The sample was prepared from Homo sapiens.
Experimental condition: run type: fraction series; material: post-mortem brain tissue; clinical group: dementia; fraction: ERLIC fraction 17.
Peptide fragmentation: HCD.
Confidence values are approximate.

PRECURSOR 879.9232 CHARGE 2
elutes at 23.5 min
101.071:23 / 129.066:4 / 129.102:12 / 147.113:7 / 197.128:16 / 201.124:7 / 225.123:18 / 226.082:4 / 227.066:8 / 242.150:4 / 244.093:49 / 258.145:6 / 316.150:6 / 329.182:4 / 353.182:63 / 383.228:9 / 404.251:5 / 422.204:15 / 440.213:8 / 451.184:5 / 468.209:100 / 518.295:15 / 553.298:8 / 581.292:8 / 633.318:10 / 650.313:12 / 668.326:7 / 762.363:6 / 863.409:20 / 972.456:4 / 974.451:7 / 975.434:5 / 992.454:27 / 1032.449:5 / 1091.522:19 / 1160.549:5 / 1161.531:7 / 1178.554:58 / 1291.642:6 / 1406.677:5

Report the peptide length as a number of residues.
The peptide has 15 residues.

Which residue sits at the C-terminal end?
Lysine [K].

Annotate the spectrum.
imm Q	101.07
y1-H2O	129.10
y1	147.11
a2	197.13
int IS	201.12
b2	225.12
int IQ	242.15
int QD	244.09
y2-H2O	258.15
int DIS	316.15
b3	353.18
y3	404.25
a4	440.21
b4-NH3	451.18
b4	468.21
y4	518.30
a5	553.30
b5	581.29
y5	633.32
b6-H2O	650.31
b6	668.33
y6	762.36
y7	863.41
y8-H2O	974.45
y8-NH3	975.43
y8	992.45
y9	1091.52
y10-H2O	1160.55
y10-NH3	1161.53
y10	1178.55
y11	1291.64
y12	1406.68

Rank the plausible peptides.
(pyro)-QIQDISVETEDNKEK, confident

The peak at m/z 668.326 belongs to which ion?
m/z 668.326 represents b6, namely the first 6 residues (QIQDIS), charge 1+.

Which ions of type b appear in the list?
b2, b3, b4, b5 and b6.

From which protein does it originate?
Spectrin beta chain, non-erythrocytic 1 (SPTBN1, Q01082), residues 158 to 172 (other genes whose proteins hold it: 1).

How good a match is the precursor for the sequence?
Taking 879.9232 as the calculated m/z, the error equals -0.1 ppm.